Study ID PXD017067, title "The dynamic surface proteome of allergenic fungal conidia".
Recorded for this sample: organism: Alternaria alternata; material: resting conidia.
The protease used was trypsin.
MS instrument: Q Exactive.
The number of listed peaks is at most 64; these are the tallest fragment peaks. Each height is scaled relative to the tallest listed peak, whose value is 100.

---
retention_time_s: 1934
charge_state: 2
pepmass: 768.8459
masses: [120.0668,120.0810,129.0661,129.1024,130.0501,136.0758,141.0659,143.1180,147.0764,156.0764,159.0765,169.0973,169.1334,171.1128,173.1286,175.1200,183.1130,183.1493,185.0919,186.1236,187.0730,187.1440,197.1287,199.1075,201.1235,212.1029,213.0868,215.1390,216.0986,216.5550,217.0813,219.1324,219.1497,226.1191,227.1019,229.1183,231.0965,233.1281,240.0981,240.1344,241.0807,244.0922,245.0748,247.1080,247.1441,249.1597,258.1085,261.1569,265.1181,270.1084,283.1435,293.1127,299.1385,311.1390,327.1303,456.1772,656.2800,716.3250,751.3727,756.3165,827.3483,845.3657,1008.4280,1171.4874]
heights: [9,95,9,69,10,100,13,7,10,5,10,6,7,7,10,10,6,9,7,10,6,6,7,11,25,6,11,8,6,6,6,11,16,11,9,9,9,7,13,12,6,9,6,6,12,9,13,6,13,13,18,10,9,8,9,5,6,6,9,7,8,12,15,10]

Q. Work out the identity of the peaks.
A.
| m/z | ion |
|---|---|
| 136.0758 | imm. Y |
| 120.0810 | imm. F |
| 201.1235 | y2-H2O |
| 1008.4280 | b9 |
| 141.0659 | b2-H2O |
| 270.1084 | b3-H2O |
| 845.3657 | b8 |
| 219.1324 | y2 |
| 1171.4874 | b10 |
| 159.0765 | b2 |
| 120.0668 | y1 |
| 827.3483 | b8-H2O |
| 716.3250 | b7 |
| 456.1772 | int EYY |

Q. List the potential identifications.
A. GTEQDGKEYYFVT (99%)

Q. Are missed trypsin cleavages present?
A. Count: 1. Location: after K7.